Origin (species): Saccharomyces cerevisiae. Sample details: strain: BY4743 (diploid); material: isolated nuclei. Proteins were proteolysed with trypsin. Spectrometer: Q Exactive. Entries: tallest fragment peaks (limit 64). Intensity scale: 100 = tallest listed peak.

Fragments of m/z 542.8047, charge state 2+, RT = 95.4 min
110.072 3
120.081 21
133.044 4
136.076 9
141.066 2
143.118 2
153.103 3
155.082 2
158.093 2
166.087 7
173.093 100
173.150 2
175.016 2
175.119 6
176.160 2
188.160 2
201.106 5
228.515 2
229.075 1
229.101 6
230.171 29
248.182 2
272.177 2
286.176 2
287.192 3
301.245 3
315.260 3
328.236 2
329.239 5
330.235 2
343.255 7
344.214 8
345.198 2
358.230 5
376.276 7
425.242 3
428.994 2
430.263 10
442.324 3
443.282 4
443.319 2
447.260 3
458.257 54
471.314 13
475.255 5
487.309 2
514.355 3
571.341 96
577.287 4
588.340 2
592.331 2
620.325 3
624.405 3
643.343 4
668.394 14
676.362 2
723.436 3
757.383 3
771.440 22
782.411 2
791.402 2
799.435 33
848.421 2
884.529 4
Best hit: (tmt)-GGNIPMIPG
Chance of being right: 0.99
Modifications: a TMT 6/10/11-plex tag on the N-terminus
Share of listed intensity explained: 68%
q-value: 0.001
Observed mass: 1083.595 Da
Order not shown by the fragments: P8-G9
Labelled peaks: 173.09 y(2); 286.18 y(3); 287.19 b(1); 344.21 b(2); 458.26 b(3); 571.34 b(4); 668.39 b(5); 799.44 b(6); 155.08 y(2)-H2O; 782.41 b(6)-NH3; 430.26 a(3); 771.44 a(6); 201.11 internal PM-CO; 229.10 internal PM; 230.17 tag ion